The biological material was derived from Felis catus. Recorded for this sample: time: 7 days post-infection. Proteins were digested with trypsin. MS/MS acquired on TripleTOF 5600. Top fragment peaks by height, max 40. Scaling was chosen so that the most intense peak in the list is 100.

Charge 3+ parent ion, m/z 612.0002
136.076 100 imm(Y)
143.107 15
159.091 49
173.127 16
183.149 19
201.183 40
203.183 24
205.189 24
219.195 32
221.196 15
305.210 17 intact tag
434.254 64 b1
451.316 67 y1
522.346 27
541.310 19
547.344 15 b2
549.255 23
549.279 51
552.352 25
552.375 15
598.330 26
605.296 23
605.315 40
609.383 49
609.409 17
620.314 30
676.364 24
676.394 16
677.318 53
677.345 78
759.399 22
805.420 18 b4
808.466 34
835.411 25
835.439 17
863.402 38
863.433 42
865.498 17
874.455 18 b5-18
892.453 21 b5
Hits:
1. [iTRAQ8plex]-ELEESYNLTK[iTRAQ8plex] (90%)
PTMs: an iTRAQ 8-plex tag on the N-terminus and an iTRAQ 8-plex tag on K10; Chemical formula: C67[13C]14H132N18[15N]2O27; Mass error: -10.5 ppm; Backbone bonds with an ion: 5 of 9; Species: Felis catus